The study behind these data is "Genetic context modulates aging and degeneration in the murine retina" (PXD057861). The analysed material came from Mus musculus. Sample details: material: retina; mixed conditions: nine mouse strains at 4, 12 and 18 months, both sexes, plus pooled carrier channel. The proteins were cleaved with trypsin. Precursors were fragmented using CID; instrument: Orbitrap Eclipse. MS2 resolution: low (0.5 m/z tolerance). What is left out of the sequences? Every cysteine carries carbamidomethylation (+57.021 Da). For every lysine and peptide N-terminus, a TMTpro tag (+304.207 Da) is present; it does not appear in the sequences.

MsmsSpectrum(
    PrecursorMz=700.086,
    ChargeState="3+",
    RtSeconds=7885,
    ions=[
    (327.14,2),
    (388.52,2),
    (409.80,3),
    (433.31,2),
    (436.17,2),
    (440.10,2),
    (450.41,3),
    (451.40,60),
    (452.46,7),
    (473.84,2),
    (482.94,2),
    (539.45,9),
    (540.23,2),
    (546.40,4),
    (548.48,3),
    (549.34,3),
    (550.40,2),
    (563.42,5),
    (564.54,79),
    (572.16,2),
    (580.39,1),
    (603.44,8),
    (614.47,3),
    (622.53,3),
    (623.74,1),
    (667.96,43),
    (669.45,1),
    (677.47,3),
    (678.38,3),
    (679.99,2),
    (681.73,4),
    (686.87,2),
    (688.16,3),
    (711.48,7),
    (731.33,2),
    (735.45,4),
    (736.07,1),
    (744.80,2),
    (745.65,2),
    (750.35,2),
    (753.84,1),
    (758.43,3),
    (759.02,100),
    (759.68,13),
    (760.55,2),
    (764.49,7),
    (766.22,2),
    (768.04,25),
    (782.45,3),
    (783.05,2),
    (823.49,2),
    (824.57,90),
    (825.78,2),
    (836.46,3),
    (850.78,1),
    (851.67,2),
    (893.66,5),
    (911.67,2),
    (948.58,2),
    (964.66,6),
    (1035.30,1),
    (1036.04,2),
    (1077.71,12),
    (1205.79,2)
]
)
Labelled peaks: y1 451.40, y2 564.54, y3 677.47, y4 764.49, y5 893.66, b3 622.53, b4 735.45, b5 836.46, b6 964.66, b6 2+ 482.94, b7 1077.71, b7 2+ 539.45, b8 2+ 603.44, b9 2+ 667.96, b10 2+ 711.48, b11 2+ 768.04, b12 2+ 824.57, y2-H2O 546.40, b6-H2O 2+ 473.84, b11-H2O 2+ 759.02, y1 13C 452.46
Matches:
- MSVLTQLQESLLK - confident
Modifications: only the fixed ones
Calculated monoisotopic mass: 2097.2365 Da
Matched intensity: 82%
Backbone bonds with an ion: 10 of 12
Species: Mus musculus
Observed mass: 2097.236 Da
Termini: one end was not made by the enzyme
Residues whose order the peaks leave open: M1-V3